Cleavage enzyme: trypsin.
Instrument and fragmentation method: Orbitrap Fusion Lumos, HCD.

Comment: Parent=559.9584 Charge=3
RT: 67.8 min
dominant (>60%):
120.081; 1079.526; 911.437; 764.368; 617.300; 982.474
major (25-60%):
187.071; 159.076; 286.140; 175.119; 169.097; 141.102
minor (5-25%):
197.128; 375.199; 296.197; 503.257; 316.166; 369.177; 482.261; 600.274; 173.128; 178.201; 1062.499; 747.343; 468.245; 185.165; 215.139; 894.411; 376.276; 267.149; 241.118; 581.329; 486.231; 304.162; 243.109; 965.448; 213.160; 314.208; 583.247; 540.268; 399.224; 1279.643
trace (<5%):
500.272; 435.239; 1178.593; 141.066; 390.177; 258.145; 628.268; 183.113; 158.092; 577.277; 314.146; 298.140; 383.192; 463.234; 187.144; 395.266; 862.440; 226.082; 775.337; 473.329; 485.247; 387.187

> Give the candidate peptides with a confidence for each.
1. DAVITVPAFFNQAER, 0.99

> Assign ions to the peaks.
120.08 (immonium F), 1079.53 (y9), 911.44 (y7), 764.37 (y6), 617.30 (y5), 982.47 (y8), 187.07 (b2), 159.08 (a2), 286.14 (b3), 175.12 (y1), 169.10 (PA internal), 141.10 (PA-CO internal), 197.13 (VP internal), 375.20 (y3), 296.20 (VIT-H2O internal), 503.26 (y4), 316.17 (PAF internal), 482.26 (b5-H2O), 600.27 (y5-NH3), 1062.50 (y9-NH3), 747.34 (y6-NH3), 185.17 (VI-CO internal), 215.14 (IT internal), 894.41 (y7-NH3), 581.33 (b6-H2O), 486.23 (y4-NH3), 304.16 (y2), 243.11 (NQ internal), 965.45 (y8-NH3), 213.16 (VI internal), 314.21 (VIT internal), 540.27 (y9^2), 399.22 (b4), 1279.64 (y11), 500.27 (b5), 1178.59 (y10), 390.18 (FNQ internal), 258.15 (a3), 158.09 (y1-NH3), 577.28 (PAFFN internal), 314.15 (NQA internal), 463.23 (PAFF internal), 187.14 (IT-CO internal), 485.25 (y4-H2O)

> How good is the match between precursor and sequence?
Error +0.7 ppm vs. calculated m/z 559.9580.

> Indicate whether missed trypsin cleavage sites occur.
Zero missed sites.